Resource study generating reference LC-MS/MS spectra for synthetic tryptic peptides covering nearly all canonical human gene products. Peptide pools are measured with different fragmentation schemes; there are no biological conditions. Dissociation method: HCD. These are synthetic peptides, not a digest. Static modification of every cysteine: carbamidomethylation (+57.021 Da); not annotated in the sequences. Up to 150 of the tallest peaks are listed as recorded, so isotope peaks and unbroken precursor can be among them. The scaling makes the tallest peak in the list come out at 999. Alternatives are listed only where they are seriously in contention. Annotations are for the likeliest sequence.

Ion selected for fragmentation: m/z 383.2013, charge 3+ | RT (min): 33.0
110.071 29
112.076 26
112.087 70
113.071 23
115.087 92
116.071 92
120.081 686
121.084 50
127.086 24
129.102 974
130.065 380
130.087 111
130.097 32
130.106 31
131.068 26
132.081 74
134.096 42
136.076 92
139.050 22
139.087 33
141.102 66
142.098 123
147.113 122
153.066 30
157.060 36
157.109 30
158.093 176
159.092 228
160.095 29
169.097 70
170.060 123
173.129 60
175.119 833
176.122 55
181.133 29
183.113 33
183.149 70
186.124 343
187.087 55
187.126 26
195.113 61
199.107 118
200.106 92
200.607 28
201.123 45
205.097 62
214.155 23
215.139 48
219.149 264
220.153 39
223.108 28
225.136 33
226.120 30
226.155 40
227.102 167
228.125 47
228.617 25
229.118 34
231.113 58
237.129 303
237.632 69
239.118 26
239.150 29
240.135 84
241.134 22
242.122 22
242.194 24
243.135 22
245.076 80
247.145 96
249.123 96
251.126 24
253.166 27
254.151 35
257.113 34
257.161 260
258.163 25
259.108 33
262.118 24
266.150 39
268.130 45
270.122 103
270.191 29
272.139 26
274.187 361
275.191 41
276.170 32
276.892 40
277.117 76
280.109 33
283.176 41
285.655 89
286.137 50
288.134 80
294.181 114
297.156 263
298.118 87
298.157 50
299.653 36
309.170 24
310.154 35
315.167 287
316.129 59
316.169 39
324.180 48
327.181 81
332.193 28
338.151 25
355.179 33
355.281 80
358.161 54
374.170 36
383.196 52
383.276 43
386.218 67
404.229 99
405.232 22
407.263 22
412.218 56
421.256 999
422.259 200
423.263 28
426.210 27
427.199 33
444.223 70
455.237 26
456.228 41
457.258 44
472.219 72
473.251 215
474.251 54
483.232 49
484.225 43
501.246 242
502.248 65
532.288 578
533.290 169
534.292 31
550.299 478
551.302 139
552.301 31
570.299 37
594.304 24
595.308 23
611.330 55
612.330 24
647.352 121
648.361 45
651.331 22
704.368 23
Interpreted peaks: {"112.09": "imm(R-NH3)", "120.08": "imm(F)", "121.08": "imm(F)+i", "157.11": "y1-H2O", "158.09": "y1-NH3", "159.09": "imm(W)", "160.10": "imm(W)+i", "169.10": "b2-NH3", "175.12": "y1", "176.12": "y1+i", "186.12": "b2", "187.13": "b2+i", "199.11": "int PE-CO", "219.15": "int FV-CO", "220.15": "int FV-CO+i", "227.10": "int PE", "242.12": "b4-H2O(2+)", "247.15": "int FV", "249.12": "int EF-CO", "251.13": "b4(2+)", "257.16": "y2-NH3", "258.16": "y2-NH3+i", "259.11": "int EF-H2O", "274.19": "y2", "275.19": "y2+i", "277.12": "int EF", "288.13": "int EW-CO", "297.16": "b3-H2O", "298.12": "int EW-H2O", "298.16": "b3-H2O+i", "299.65": "b5(2+)", "315.17": "b3", "316.13": "int EW", "316.17": "b3+i", "324.18": "y5(2+)", "374.17": "int PEF", "404.23": "y3-NH3", "405.23": "y3-NH3+i", "421.26": "y3", "422.26": "y3+i", "423.26": "y3+2i", "444.22": "int KEW", "473.25": "a4", "474.25": "a4+i", "483.23": "b4-H2O", "501.25": "b4", "502.25": "b4+i", "532.29": "y4-H2O", "533.29": "y4-H2O+i", "534.29": "y4-H2O+2i", "550.30": "y4", "551.30": "y4+i", "552.30": "y4+2i", "647.35": "y5", "648.36": "y5+i"}
Best hit: GKEWPEFVR (prob. 99%)
Modified residues: none; Calculated mass: 1146.5822 Da; Explained intensity: 60%; Cleavages seen: 7 of 8; Observed mass: 1146.582 Da; Stretches of unproven order: G1-K2